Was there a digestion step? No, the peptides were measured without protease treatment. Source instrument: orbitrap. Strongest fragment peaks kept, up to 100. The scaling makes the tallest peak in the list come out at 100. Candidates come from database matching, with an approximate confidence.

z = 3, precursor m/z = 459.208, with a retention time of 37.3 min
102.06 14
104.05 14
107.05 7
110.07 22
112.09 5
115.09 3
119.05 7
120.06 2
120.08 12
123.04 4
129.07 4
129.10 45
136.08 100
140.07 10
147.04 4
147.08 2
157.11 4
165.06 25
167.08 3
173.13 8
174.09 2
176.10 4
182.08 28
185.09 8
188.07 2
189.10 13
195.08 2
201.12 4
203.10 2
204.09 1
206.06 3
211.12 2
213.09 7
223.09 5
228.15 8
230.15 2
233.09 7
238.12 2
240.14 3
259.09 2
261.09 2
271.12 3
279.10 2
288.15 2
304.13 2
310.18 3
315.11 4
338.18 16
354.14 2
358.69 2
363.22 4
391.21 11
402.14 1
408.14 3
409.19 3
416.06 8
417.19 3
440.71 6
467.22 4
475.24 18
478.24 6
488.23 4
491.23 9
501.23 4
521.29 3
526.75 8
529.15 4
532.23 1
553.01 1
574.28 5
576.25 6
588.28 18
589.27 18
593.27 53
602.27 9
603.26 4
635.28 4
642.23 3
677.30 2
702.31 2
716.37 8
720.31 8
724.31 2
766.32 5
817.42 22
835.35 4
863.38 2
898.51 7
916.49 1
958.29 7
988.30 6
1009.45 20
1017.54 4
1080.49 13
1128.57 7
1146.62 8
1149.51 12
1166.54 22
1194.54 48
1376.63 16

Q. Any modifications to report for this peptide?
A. No, nothing to report.

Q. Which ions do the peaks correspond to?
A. 182.08: y1, 228.15: b2, 391.21: b3, 478.24: b4, 593.27: b5, 724.31: b6, 440.71: b7^2, 1009.45: b8, 1080.49: b9, 1194.54: b10, 279.10: y2-NH3, 635.28: y5-NH3, 766.32: y6-NH3, 211.12: b2-NH3, 576.25: b5-NH3, 354.14: b6-NH3^2, 863.38: b7-NH3, 363.22: a3, 1166.54: a10, 417.19: internal MRE, 488.23: internal MREA, 102.06: imm. E, 104.05: imm. M, 112.09: imm. R-NH3, 136.08: imm. Y

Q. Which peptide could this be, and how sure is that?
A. RAYSDMREANY [99%]

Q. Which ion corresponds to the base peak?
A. What appears at m/z 136.08 is imm. Y, namely the immonium ion of tyrosine.

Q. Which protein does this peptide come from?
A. Serum amyloid A-1 protein (SAA1, P0DJI8), residues 37 to 47; the same sequence is also encoded elsewhere (other genes: 1).